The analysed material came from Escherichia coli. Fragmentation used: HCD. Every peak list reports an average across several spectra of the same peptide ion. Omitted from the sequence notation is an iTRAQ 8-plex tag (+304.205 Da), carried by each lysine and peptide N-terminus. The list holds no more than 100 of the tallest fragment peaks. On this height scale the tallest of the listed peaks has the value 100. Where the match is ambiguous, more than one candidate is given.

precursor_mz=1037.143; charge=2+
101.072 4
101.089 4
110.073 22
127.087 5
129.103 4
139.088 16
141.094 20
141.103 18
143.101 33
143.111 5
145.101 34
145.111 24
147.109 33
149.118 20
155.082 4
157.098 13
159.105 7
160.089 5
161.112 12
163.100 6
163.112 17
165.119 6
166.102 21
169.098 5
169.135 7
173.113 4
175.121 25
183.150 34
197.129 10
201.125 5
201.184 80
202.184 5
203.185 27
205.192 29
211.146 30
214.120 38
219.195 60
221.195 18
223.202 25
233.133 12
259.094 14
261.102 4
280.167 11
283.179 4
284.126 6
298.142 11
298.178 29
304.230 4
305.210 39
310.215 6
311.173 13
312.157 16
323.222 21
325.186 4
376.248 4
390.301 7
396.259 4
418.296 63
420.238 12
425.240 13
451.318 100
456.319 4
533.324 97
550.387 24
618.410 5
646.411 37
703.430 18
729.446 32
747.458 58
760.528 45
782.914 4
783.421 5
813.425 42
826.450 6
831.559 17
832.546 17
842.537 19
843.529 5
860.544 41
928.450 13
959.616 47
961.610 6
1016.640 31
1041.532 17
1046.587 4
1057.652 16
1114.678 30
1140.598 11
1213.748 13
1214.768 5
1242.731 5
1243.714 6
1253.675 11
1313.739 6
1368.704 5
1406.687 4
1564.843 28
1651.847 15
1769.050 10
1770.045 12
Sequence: IDLTIVGPEAPLVK
Match confidence: 99%
Other candidates: n/a
Modified residues: only the fixed ones | Calculated monoisotopic mass: 2072.2707 Da | Matched intensity: 41% | Protein: Phosphoribosylamine--glycine ligase (purD, P15640) | Order taken from the database: P8-E9, P11-L12
Assigned peaks:
284.13,int GPE
298.14,int PEA
305.21,intact tag
310.22,int PLV
390.30,a1
418.30,b1
451.32,y1
533.32,b2
550.39,y2
618.41,a3
646.41,b3
729.45,b4-H2O
747.46,b4
760.53,y4
831.56,y5
832.55,a5
842.54,b5-H2O
843.53,b5-H2O M+1
860.54,b5
959.62,b6
1016.64,b7
1057.65,y7
1114.68,y8
1213.75,y9
1214.77,y9 M+1
1242.73,b9
1243.71,b9 M+1
1313.74,b10